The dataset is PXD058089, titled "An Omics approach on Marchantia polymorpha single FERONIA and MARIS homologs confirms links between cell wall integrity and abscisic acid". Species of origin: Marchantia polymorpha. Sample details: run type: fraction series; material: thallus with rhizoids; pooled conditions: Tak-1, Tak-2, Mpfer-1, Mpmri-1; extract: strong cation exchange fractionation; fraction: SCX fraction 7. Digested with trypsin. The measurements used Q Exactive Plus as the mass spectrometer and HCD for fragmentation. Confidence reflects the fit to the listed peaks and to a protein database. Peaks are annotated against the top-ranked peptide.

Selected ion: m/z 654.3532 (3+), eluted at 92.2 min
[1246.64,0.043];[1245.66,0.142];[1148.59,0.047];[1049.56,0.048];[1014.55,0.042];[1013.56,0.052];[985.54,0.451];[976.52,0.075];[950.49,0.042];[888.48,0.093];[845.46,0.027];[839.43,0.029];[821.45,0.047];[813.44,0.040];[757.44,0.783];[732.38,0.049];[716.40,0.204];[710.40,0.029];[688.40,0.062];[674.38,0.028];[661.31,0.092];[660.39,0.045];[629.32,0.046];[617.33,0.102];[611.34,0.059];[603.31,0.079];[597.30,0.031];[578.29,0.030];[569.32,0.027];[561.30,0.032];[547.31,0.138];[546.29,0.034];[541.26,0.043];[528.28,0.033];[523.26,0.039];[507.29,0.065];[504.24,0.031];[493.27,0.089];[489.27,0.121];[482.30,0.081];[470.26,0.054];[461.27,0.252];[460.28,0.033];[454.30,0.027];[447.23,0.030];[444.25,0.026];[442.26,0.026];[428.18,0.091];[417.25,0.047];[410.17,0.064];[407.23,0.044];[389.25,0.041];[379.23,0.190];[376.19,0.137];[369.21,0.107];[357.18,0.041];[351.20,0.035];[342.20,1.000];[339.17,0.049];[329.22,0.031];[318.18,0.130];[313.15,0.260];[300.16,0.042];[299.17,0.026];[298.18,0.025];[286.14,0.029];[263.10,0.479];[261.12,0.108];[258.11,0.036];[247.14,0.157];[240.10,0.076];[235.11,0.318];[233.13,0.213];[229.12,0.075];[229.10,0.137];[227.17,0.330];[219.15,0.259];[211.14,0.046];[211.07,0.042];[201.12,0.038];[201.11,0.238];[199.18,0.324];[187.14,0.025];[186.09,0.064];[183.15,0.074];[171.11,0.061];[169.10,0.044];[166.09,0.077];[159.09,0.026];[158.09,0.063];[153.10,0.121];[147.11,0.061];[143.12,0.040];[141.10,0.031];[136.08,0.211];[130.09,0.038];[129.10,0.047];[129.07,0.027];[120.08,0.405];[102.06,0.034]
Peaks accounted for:
147.11,y1
460.28,y4
547.31,y5
660.39,y6
757.44,y7
379.23,y7^2
888.48,y8
985.54,y9
493.27,y9^2
1148.59,y10
1245.66,y11
247.14,b2
318.18,b3
417.25,b4
546.29,b5
603.31,b6
716.40,b7
813.44,b8
976.52,b9
129.10,y1-H2O
130.09,y1-NH3
442.26,y4-H2O
528.28,b5-H2O
219.15,a2
688.40,a7
286.14,int. VEG
298.18,int. PIS
300.16,int. AVE
357.18,int. AVEG
369.21,int. PISA
482.30,int. PISAI
597.30,int. PMPISA
611.34,int. PISAIE
102.06,imm(E)
120.08,imm(F)
136.08,imm(Y)
Possible peptides:
#1 FVAVEGLPYPMPISAIEK | 99%
Monoisotopic mass: 1960.0380 Da
Neutral mass: 1960.038 Da
Residues whose order the peaks leave open: F1-V2, A15-E17